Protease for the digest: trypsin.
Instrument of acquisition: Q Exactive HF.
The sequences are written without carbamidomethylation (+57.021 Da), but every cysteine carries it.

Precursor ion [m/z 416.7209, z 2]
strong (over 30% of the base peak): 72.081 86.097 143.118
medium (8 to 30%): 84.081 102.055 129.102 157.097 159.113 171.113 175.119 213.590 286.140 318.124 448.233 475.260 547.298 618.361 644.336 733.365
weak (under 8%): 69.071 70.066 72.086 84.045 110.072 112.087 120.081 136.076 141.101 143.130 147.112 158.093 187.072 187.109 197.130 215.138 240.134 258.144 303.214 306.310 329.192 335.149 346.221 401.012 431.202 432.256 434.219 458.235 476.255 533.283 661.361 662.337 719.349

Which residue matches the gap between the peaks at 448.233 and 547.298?
The gap amounts to 99.065; the matching residue is valine (V) at residue mass 99.068.

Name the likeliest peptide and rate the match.
* VADVLCR - 0.99

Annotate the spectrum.
imm L/I = 86.097, a2 = 143.118, imm V = 72.081, y1 = 175.119, b2 = 171.113, y4 = 547.298, y3 = 448.233, b3 = 286.140, y2-NH3 = 318.124, y6 = 733.365, y2 = 335.149, a3 = 258.144, y1-NH3 = 158.093, imm R-NH3 = 112.087, y3-NH3 = 431.202, int. AD = 187.072

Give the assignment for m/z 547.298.
m/z 547.298 is labelled y4, which refers to the last 4 residues (VLCR), charge 1+.

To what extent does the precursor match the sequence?
Error in ppm: 0.0 (calculated m/z 416.7209).

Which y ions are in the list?
y1, y2, y3, y4 and y6.